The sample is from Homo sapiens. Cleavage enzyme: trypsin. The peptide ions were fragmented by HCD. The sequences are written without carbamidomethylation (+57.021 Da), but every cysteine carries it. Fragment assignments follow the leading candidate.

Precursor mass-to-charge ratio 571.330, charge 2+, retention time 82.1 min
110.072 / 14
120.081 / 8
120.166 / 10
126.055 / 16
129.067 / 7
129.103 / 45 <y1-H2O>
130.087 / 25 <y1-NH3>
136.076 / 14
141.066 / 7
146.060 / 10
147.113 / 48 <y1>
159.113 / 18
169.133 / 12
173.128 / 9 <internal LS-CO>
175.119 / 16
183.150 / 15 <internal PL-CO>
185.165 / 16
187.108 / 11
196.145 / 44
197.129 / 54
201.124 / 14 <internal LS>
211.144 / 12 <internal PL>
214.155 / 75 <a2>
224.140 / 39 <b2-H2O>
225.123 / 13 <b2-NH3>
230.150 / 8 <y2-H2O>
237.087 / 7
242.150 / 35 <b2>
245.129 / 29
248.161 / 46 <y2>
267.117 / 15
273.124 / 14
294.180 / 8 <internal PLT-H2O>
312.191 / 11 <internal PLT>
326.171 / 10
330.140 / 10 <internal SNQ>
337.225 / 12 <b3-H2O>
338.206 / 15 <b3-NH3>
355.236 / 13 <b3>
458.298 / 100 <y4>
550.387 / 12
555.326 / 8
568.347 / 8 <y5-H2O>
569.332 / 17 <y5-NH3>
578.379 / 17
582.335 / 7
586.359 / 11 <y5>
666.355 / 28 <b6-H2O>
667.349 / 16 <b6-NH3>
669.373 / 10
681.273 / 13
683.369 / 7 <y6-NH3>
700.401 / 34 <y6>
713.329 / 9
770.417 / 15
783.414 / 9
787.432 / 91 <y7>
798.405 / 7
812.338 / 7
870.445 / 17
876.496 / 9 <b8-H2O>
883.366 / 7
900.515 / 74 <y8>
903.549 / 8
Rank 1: QLLSNQPLTK
Confidence: 0.90
Modifications: none | Molecular formula: C50H88N14O16 | Explained intensity: 64% | Bond coverage: 7 of 9 | Taxon: Homo sapiens | Observed mass: 1140.645 Da